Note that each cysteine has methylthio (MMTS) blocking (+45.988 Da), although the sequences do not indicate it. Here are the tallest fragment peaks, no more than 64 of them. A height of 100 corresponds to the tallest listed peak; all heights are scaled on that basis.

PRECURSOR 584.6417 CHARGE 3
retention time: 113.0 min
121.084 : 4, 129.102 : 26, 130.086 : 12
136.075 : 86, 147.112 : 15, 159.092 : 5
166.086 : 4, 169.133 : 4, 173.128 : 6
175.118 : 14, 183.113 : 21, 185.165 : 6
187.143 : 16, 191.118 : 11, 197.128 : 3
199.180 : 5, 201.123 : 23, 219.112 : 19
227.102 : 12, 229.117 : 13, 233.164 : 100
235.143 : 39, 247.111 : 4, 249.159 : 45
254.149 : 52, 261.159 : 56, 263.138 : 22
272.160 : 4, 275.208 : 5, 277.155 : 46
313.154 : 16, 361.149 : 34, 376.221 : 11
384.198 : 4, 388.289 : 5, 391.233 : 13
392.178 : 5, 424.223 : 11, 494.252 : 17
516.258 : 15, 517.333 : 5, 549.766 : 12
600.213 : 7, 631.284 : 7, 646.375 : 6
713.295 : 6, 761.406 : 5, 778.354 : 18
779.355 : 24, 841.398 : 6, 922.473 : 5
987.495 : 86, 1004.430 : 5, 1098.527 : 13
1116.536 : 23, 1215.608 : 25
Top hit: LFLYVEPEDEELKK
Confidence in the match: 99%
Calculated mass: 1750.9029 Da | Mass error: +0.2 ppm | Matched intensity: 70% | Protein: Protein FMP27, mitochondrial (FMP27, Q06179) | Species: Saccharomyces cerevisiae
Fragment ions:
121.084 : 4 "unknown", 129.102 : 26 "y1-18", 130.086 : 12 "y1-17"
136.075 : 86 "imm(Y)", 147.112 : 15 "y1", 159.092 : 5 "unknown"
166.086 : 4 "unknown", 169.133 : 4 "unknown", 173.128 : 6 "unknown"
175.118 : 14 "unknown", 183.113 : 21 "unknown", 185.165 : 6 "unknown"
187.143 : 16 "unknown", 191.118 : 11 "unknown", 197.128 : 3 "unknown"
199.180 : 5 "unknown", 201.123 : 23 "int. VE-28", 219.112 : 19 "unknown"
227.102 : 12 "int. EP", 229.117 : 13 "int. VE", 233.164 : 100 "a2"
235.143 : 39 "int. YV-28", 247.111 : 4 "unknown", 249.159 : 45 "int. LY-28"
254.149 : 52 "unknown", 261.159 : 56 "b2", 263.138 : 22 "int. YV"
272.160 : 4 "unknown", 275.208 : 5 "y2", 277.155 : 46 "int. LY"
313.154 : 16 "unknown", 361.149 : 34 "unknown", 376.221 : 11 "int. LYV"
384.198 : 4 "unknown", 388.289 : 5 "y3", 391.233 : 13 "unknown"
392.178 : 5 "int. YVE", 424.223 : 11 "int. FLY", 494.252 : 17 "y8^2"
516.258 : 15 "unknown", 517.333 : 5 "y4", 549.766 : 12 "y9-18^2"
600.213 : 7 "int. PEDEE", 631.284 : 7 "unknown", 646.375 : 6 "y5"
713.295 : 6 "int. PEDEEL", 761.406 : 5 "y6", 778.354 : 18 "unknown"
779.355 : 24 "unknown", 841.398 : 6 "unknown", 922.473 : 5 "unknown"
987.495 : 86 "y8", 1004.430 : 5 "unknown", 1098.527 : 13 "y9-18"
1116.536 : 23 "y9", 1215.608 : 25 "y10"

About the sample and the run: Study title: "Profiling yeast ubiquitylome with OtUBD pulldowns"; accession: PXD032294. Organism: Saccharomyces cerevisiae. Experimental condition: material: whole cell lysate, affinity pulldown eluate; medium: YPD; time: mid-exponential phase. Proteins were digested with trypsin. The instrument used was Q Exactive.